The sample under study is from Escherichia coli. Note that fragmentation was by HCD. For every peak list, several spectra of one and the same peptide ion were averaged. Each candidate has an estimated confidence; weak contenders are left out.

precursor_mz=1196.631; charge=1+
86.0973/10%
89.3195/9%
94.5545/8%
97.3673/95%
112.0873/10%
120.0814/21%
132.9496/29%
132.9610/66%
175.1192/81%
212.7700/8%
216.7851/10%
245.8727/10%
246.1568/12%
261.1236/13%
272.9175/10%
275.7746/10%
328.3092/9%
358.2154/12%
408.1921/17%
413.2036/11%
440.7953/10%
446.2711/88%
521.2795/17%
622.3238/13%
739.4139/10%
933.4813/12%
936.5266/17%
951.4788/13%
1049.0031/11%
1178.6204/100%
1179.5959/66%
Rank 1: YPFLTESLAR, 0.99
Molecular formula: C56H85N13O16
Theoretical neutral mass: 1195.6237 Da
Bond coverage: 7 of 9
Species: Escherichia coli
Order taken from the database: Y1-P2, S7-L8
Ions assigned:
86.0973/10% [Imm-L/I]
89.3195/9% [n/a]
94.5545/8% [n/a]
97.3673/95% [n/a]
112.0873/10% [Imm-R-17]
120.0814/21% [Imm-F]
132.9496/29% [n/a]
132.9610/66% [n/a]
175.1192/81% [y1]
212.7700/8% [n/a]
216.7851/10% [n/a]
245.8727/10% [n/a]
246.1568/12% [y2]
261.1236/13% [b2]
272.9175/10% [n/a]
275.7746/10% [n/a]
328.3092/9% [n/a]
358.2154/12% [internal PFL]
408.1921/17% [b3]
413.2036/11% [n/a]
440.7953/10% [n/a]
446.2711/88% [y4]
521.2795/17% [b4]
622.3238/13% [b5]
739.4139/10% [n/a]
933.4813/12% [b8-18]
936.5266/17% [y8]
951.4788/13% [b8]
1049.0031/11% [n/a]
1178.6204/100% [prec-18]
1179.5959/66% [prec-17]